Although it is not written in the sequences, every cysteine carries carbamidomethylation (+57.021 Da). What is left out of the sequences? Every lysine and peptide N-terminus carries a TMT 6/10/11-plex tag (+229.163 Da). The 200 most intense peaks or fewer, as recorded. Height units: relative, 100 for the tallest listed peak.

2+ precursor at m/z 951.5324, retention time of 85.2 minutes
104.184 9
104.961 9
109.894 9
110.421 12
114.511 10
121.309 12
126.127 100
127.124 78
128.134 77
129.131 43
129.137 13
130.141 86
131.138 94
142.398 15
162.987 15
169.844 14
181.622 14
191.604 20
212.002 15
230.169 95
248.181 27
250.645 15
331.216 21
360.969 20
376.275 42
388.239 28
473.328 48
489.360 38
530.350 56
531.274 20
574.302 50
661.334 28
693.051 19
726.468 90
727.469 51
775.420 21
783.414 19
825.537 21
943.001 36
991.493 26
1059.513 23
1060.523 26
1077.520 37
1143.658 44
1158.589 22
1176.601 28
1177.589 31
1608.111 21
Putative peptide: SAADSISESVPVGPK (prob. 0.99)
Modified residues: only the fixed ones
Elemental formula: C77[13C]8H142N18[15N]2O28
Precursor error: -0.5 ppm
Share of listed intensity explained: 69%
Cleavages seen: 8 of 14
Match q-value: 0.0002
From protein: Triosephosphate isomerase (USP5, A0ABI7XRR2)
Residues: 789-803
Organism: Felis catus
Neutral mass: 1901.050 Da
Order not fixed by the main ion series: S1-A2, A3-D4, I6-S9, P11-V12
Annotation:
y1: 376.275
y2: 473.328
y3: 530.350
y5: 726.468
y6: 825.537
b2: 388.239
b4: 574.302
b5: 661.334
b9: 1077.520
b10: 1176.601
b9-H2O: 1059.513
b10-H2O: 1158.589
whole tag: 230.169
tag reporter: 126.127
tag reporter: 127.124
tag reporter: 128.134
tag reporter: 129.131
tag reporter: 129.137
tag reporter: 130.141
tag reporter: 131.138
y5 13C: 727.469
b9-H2O 13C: 1060.523

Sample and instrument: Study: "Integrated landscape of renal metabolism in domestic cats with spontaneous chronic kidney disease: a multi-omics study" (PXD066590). The material is from Felis catus. Recorded for this sample: material: kidney cortex. Cleavage enzyme: trypsin. Source instrument: Orbitrap Fusion Lumos.